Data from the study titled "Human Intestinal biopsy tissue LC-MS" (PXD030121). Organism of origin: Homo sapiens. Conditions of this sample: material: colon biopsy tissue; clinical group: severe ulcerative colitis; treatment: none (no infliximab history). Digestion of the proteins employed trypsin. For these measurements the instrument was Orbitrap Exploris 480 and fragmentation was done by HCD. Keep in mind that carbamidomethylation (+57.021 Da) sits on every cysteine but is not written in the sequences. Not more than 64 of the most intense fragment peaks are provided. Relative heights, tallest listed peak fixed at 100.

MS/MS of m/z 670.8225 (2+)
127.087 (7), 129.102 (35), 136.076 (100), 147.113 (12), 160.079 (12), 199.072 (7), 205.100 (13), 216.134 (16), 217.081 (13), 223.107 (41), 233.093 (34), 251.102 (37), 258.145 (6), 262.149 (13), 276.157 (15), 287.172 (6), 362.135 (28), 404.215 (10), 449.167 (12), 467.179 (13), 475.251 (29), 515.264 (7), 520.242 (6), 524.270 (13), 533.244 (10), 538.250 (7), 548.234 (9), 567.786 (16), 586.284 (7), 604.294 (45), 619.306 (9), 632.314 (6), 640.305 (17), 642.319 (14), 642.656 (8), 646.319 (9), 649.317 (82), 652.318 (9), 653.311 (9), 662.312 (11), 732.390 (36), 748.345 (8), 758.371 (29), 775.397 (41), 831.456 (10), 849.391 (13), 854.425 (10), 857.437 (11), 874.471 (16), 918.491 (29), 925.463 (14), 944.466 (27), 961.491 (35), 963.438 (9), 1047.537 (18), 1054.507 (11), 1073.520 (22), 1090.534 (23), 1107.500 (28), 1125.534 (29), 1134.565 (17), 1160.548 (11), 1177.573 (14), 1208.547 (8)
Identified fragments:
136.08	imm Y
604.29	y5
775.40	y6
223.11	a2
251.10	b2
961.49	y8
129.10	y1-18
233.09	b2-18
758.37	y6-17
475.25	y4
362.14	b3-18
944.47	y8-17
1090.53	y9
1073.52	y9-17
874.47	y7
276.16	y2
1177.57	y10
467.18	b4
217.08	int SE
449.17	b4-18
147.11	y1
857.44	y7-17
1160.55	y10-17
662.31	precursor-17^2
404.22	y3
533.24	b9^2
548.23	b5-18
199.07	int SE-18
586.28	y5-18
258.15	y2-18
Candidate: YSESVK[Carbamyl]EAQEK (prob. 90%)
Modifications: carbamylation on K6; Chemical formula: C56H89N15O23; Monoisotopic mass: 1339.6256 Da; Error: +3.6 ppm; Intensity explained: 57%; Cleavages seen: 10 of 10; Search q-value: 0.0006; Protein: Tropomyosin beta chain (TPM2, P07951)